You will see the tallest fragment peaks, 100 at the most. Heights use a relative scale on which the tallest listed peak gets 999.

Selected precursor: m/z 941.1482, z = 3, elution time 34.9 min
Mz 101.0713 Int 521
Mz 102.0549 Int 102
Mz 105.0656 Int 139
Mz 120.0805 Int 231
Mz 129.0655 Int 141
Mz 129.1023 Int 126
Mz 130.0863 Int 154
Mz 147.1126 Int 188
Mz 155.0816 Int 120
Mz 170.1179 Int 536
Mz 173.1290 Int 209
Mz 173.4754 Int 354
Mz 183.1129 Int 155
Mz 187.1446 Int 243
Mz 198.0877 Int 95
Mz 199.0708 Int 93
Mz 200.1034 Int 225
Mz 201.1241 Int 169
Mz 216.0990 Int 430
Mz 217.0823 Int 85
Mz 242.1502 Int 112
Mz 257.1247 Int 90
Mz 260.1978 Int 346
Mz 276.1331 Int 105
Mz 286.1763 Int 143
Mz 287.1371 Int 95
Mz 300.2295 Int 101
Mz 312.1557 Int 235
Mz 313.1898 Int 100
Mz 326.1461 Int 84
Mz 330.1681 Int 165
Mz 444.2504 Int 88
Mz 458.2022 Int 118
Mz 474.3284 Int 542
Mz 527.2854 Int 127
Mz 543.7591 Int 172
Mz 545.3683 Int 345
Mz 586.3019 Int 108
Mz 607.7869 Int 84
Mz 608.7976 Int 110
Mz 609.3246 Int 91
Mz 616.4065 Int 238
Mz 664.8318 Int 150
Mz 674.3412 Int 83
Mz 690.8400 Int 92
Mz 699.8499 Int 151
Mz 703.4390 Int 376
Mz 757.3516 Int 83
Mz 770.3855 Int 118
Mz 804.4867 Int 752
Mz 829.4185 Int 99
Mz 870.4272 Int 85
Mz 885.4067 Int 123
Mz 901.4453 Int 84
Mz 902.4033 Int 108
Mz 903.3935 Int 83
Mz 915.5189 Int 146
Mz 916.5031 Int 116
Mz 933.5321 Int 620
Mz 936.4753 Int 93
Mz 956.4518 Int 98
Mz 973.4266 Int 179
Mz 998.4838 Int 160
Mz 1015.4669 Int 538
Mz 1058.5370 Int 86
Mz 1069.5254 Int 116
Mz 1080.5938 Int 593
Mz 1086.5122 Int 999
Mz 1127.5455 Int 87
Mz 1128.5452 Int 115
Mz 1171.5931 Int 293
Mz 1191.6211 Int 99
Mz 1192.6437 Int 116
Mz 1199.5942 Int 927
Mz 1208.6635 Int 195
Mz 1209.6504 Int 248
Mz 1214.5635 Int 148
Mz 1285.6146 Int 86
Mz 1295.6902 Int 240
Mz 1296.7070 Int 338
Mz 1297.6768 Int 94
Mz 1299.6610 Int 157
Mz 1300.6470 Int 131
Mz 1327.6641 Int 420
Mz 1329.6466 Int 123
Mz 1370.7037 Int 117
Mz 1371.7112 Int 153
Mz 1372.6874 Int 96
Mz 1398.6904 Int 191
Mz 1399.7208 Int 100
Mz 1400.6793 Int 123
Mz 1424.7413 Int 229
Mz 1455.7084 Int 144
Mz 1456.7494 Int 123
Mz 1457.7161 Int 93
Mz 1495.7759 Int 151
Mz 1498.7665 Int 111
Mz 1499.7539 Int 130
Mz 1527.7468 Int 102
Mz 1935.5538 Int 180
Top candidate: LSELDDRADALQAGASQFETSAAK(hib)LK (confidence 0.90)
Modified residues: hydroxyisobutyrylation on K24
Monoisotopic mass: 2820.4141 Da
Precursor error: +3.1 ppm
Backbone bonds with an ion: 19 of 25
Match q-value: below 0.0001
Residues the ladder does not order: L1-S2, L4-D9
Labelled peaks:
- 1086.51: b10+
- 1199.59: b11+
- 804.49: y7+
- 933.53: y8+
- 1080.59: y9+
- 474.33: y3+
- 1015.47: b9+
- 101.07: imm(Q)
- 216.10: internal SQ
- 1327.66: b12+
- 703.44: y6+
- 260.20: y2+
- 545.37: y4+
- 1171.59: a11+
- 1295.69: y11+
- 616.41: y5+
- 312.16: b3-H2O+
- 120.08: imm(F)
- 200.10: internal QA
- 173.13: a2+
- 1208.66: y10+
- 1398.69: b13+
- 147.11: y1+
- 543.76: b10++
- 201.12: b2+
- 330.17: b3+
- 1299.66: a12+
- 183.11: b2-H2O+
- 130.09: y1-NH3+
- 1371.71: a13+ 13C
- 699.85: b13++
- 915.52: y8-H2O+
- 1455.71: b14+
- 286.18: internal AK(hib)
- 129.07: internal AG
- 129.10: y1-H2O+
- 1329.65: b25-NH3++
- 458.20: internal DDRA
- 1370.70: a13+
- 916.50: y8-NH3+
- 242.15: internal LQ
- 276.13: internal QF
- 102.05: imm(E)
- 313.19: internal ALQ
- 1191.62: y10-NH3+
- 287.14: internal ASQ
- 198.09: internal SQ-H2O
- 199.07: internal SE-H2O
- 690.84: b13-H2O++
- 257.12: internal QAG
- 444.25: internal SAAK(hib)
- 217.08: internal SE

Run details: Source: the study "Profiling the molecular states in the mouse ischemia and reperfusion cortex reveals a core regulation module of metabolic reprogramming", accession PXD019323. The sample was obtained from Mus musculus. Digestion enzyme: trypsin. Instrument used: Q Exactive Plus. Fragmentation used: HCD.